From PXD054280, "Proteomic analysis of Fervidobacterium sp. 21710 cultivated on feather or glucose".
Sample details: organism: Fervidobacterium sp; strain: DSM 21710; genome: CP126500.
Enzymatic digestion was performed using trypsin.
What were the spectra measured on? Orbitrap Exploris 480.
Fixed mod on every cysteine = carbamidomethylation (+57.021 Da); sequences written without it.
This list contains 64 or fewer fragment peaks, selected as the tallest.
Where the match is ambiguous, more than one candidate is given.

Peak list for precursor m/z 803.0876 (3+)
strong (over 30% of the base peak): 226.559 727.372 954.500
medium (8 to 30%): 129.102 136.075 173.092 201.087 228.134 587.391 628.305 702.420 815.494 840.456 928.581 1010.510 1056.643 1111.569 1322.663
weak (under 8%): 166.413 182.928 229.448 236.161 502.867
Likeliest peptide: ERGDGLVINIGTATGTTTNELFK - fairly confident
Molecular formula: C103H171N29O37
Monoisotopic mass: 2406.2391 Da
Share of listed intensity explained: 40%
Cleavages seen: 6 of 22
Source protein: SDR family oxidoreductase (ENT78_04800, A0A7V4KCZ0)
Annotation:
* 1010.510 = y9+
* 1111.569 = y10+
* 628.305 = b6+
* 727.372 = b7+
* 840.456 = b8+
* 954.500 = b9+
* 129.102 = y1-H2O+
* 1322.663 = y13-H2O+